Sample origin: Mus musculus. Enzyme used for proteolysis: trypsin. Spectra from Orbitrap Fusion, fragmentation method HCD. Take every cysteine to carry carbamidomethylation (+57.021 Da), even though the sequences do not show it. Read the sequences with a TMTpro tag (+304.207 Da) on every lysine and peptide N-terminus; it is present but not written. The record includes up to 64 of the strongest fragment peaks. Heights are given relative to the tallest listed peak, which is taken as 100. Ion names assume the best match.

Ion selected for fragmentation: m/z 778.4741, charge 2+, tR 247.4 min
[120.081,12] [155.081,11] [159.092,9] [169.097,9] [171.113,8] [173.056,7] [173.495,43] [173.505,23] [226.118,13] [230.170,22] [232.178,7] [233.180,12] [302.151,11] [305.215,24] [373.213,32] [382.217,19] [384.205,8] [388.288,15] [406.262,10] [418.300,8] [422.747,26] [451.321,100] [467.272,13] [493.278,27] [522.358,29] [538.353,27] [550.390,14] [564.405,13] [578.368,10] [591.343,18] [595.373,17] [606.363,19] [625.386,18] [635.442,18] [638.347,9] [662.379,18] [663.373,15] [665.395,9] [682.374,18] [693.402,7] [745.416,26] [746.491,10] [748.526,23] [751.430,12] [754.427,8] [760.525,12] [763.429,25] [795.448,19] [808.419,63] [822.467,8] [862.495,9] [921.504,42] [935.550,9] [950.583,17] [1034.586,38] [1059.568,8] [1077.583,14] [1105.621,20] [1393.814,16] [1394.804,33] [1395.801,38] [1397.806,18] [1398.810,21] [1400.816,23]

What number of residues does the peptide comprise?
The peptide is 9 residues long.

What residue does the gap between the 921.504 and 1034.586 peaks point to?
For a gap of 113.082, the match is leucine or isoleucine (L/I), with residue mass 113.084.

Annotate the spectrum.
305.215 whole tag, 451.321 y1, 493.278 b2, 522.358 y2, 578.368 a3, 606.363 b3, 635.442 y3, 748.526 y4, 808.419 b5, 921.504 b6, 950.583 y6, 1034.586 b7, 1105.621 b8

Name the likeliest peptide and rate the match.
1. GMISDLLAK, almost certain

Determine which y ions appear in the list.
y1, y2, y3, y4 and y6.